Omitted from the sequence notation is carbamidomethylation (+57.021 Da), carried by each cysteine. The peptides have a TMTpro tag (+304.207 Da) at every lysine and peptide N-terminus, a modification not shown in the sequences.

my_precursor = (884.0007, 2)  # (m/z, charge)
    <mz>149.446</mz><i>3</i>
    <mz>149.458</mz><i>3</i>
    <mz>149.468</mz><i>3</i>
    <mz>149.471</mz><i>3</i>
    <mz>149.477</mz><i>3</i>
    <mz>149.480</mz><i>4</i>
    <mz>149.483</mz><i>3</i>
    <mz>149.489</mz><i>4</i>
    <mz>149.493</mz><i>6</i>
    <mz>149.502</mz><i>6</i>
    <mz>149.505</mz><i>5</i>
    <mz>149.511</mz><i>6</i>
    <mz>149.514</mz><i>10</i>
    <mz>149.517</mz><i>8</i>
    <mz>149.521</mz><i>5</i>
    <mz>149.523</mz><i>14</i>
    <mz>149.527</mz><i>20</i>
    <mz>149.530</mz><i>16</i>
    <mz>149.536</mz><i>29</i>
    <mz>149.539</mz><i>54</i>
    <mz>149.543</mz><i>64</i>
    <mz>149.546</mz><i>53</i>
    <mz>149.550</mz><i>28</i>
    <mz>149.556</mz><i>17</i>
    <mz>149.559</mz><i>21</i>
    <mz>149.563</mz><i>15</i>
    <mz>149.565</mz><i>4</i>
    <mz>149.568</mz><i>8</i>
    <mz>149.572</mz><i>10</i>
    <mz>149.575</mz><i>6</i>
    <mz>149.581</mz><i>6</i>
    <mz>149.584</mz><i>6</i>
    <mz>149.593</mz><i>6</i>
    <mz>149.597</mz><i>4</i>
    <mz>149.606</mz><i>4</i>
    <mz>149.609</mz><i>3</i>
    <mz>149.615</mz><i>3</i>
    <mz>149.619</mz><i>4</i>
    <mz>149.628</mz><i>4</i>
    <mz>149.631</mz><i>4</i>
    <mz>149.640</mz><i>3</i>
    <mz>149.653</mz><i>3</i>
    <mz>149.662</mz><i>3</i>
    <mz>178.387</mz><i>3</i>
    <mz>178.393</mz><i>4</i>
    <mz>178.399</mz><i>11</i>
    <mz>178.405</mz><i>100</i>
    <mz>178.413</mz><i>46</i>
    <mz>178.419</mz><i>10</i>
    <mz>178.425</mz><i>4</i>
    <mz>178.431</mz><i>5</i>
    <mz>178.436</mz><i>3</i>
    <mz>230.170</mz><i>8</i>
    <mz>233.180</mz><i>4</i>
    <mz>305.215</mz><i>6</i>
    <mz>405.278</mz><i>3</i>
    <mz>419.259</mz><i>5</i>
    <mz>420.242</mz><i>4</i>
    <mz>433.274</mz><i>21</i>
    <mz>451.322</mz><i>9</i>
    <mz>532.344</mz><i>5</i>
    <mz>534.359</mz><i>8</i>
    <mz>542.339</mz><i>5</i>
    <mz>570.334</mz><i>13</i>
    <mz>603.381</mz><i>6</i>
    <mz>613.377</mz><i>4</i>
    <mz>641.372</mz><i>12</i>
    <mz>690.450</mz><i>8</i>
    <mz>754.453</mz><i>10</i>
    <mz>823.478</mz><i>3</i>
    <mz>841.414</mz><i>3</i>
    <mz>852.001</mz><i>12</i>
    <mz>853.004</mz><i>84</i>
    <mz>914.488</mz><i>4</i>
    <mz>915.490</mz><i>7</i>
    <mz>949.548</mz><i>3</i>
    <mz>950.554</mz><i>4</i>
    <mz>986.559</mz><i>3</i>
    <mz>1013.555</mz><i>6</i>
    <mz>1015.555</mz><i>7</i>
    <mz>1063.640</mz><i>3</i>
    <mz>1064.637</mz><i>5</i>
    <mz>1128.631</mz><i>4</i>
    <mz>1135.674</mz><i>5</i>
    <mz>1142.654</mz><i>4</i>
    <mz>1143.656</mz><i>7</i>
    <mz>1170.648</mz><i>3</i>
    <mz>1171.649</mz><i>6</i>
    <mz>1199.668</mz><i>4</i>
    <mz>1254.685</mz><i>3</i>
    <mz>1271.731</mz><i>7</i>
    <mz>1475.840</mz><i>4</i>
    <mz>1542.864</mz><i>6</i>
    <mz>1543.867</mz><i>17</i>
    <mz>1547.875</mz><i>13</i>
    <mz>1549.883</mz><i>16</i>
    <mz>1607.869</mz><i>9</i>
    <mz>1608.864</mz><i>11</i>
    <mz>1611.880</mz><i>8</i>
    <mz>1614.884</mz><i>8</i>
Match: QHALCVGVM[Oxidation]K
How sure: 90%
Formula: C64[13C]14H133N17[15N]4O20S2 | Theoretical neutral mass: 1765.9828 Da | Intensity explained: 12% | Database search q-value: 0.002 | Neutral mass: 1765.987 Da | Residues the ladder does not order: G7-M9
Fragment assignments: b1 at 433.274, b2 at 570.334, b3 at 641.372, precursor-CH4SO²⁺ at 852.001, b4 at 754.453, y1 at 451.322, y2-CH4SO at 534.359, y4-CH4SO at 690.450, b6 at 1013.555, whole tag at 305.215, a2 at 542.339, b5 at 914.488, a3 at 613.377, y6-CH4SO iso1 at 950.554, a1 at 405.278, y6-CH4SO at 949.548

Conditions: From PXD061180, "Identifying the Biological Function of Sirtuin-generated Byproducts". Organism of origin: Homo sapiens. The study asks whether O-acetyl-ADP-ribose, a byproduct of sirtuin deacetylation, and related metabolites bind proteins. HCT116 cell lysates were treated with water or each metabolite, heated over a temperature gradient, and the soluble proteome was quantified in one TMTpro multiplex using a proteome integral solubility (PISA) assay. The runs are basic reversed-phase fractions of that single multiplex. Recorded for this sample: strain: HCT116; material: cell lysate; extract: soluble fraction after 48-58 °C heat gradient; multiplexed treatments: water control, O-acetyl-ADP-ribose, ADP-ribose, nicotinamide, NAD, AMP (1 mM each). Protease: trypsin. The instrument was Orbitrap Fusion Lumos, and the fragmentation method was HCD.